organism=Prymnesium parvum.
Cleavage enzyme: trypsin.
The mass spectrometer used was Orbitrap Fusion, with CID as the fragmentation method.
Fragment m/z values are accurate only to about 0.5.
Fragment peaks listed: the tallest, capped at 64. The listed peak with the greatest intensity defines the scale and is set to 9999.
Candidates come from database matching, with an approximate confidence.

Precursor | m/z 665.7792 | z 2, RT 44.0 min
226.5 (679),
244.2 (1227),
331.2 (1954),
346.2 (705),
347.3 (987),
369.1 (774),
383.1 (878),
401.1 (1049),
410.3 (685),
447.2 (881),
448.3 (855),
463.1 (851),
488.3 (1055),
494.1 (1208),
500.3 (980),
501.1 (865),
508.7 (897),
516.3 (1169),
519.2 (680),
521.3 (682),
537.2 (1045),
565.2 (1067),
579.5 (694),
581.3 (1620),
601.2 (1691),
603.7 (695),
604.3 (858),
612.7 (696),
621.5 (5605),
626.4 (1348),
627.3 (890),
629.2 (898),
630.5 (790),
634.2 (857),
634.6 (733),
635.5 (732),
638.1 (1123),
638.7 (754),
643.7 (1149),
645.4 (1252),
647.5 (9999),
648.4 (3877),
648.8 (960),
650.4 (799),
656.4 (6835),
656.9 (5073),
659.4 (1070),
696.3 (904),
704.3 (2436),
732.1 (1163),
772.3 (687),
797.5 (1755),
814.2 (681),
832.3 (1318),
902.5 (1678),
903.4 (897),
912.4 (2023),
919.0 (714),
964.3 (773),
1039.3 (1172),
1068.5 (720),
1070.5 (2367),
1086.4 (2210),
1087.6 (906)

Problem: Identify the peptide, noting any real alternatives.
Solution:
#1 EMGTDESSYGVR - 99%

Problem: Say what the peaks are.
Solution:
- y3, 331.2
- b4-H2O, 401.1
- y4, 494.1
- b5-H2O, 516.3
- y5, 581.3
- y11++, 601.2
- y6-H2O, 650.4
- p-H2O++, 656.4
- b7-H2O, 732.1
- y7, 797.5
- y8, 912.4
- b10-H2O, 1039.3
- y10, 1070.5

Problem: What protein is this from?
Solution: Alpha/beta hydrolase fold-3 domain-containing protein (AB1Y20_002913, A0AB34J9C6), residues 866 to 877.

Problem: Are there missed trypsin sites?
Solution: None were missed.

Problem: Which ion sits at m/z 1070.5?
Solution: Ion: y10. m/z: 1070.5. Corresponds to the last 10 residues (GTDESSYGVR), charge 1+.